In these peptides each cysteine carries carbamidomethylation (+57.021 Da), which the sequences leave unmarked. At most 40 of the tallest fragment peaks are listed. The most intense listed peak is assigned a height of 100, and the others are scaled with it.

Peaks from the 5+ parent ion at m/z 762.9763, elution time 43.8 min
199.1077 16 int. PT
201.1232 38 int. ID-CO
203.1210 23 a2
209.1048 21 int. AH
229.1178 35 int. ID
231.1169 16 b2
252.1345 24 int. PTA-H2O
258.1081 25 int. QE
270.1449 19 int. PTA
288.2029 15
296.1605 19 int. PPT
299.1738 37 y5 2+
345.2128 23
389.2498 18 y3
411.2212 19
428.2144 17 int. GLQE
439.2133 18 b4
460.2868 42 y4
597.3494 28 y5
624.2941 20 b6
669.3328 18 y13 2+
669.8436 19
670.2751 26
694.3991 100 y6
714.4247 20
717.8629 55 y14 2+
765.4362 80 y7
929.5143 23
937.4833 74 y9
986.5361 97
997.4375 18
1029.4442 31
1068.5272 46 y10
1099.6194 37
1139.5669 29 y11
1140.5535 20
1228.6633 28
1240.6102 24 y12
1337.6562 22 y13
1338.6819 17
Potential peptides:
1) VMAHNATTSCLLIDREHGLQEPPTAMGDAPHAITR - fairly high
PTMs: only the fixed ones; Molecular formula: C160H260N50O52S3; Precursor error: +1.3 ppm; From protein: Uncharacterized protein (LMXM_27_2010, E9AZA5); Location: 173-207; Organism: Leishmania mexicana; Measured neutral mass: 3809.845 Da; Order taken from the database: V1-M2, A3-H4, N5-A6, T7-E21, G27-D28, I33-R35

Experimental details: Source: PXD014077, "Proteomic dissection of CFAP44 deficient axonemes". The sample originates from Leishmania mexicana MHOM/GT/2001/U1103. Protein cleavage by trypsin. Which instrument and fragmentation? Q Exactive and HCD.